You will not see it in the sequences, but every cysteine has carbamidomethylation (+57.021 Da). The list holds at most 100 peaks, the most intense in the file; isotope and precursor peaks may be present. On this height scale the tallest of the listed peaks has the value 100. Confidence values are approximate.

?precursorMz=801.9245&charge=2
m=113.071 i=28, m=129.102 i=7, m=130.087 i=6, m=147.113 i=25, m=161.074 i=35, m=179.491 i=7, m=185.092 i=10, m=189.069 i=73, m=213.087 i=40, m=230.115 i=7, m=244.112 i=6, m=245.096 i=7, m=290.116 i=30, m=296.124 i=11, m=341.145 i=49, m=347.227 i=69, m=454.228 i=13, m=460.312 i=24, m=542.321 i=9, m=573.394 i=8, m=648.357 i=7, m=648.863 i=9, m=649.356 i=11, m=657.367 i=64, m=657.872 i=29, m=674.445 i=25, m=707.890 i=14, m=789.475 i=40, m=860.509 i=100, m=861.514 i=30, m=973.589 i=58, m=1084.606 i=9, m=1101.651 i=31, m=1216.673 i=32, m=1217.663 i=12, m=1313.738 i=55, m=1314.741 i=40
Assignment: GMTPDQLADTLISLK
Estimated probability: 99%
Calculated mass: 1601.8335 Da; Error: +0.6 ppm; Intensity explained: 90%; Bonds covered: 12 of 14; Protein: Large ribosomal subunit protein uL29 (rpmC, B8H4E2); Organism: Caulobacter vibrioides; Measured neutral mass: 1601.834 Da; Stretches of unproven order: G1-M2, S13-L14
Fragment ions: 129.102 y(1)-H2O, 130.087 y(1)-NH3, 147.113 y(1), 161.074 a(2), 185.092 internal-PD-CO, 189.069 b(2), 213.087 internal-PD, 290.116 b(3), 341.145 internal-PDQ, 347.227 y(3), 454.228 internal-PDQL, 460.312 y(4), 542.321 y(10)-H2O++, 573.394 y(5), 648.357 y(12)-H2O++, 648.863 y(12)-NH3++, 657.367 y(12)++, 657.872 y(12)++ 13C, 674.445 y(6), 707.890 y(13)++, 789.475 y(7), 860.509 y(8), 861.514 y(8) 13C, 973.589 y(9), 1101.651 y(10), 1216.673 y(11), 1313.738 y(12), 1314.741 y(12) 13C

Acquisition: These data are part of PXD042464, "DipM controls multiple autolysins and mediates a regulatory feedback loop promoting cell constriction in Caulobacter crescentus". The sample comes from Caulobacter vibrioides. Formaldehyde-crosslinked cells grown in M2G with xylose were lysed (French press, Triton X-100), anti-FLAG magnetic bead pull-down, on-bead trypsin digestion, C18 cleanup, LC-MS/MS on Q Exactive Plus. Experimental condition: strain: NA1000 derivative; material: cells; extract: anti-FLAG co-immunoprecipitation after formaldehyde crosslinking. Peptides were produced with trypsin as the protease. Data were collected with HCD fragmentation on Q Exactive Plus.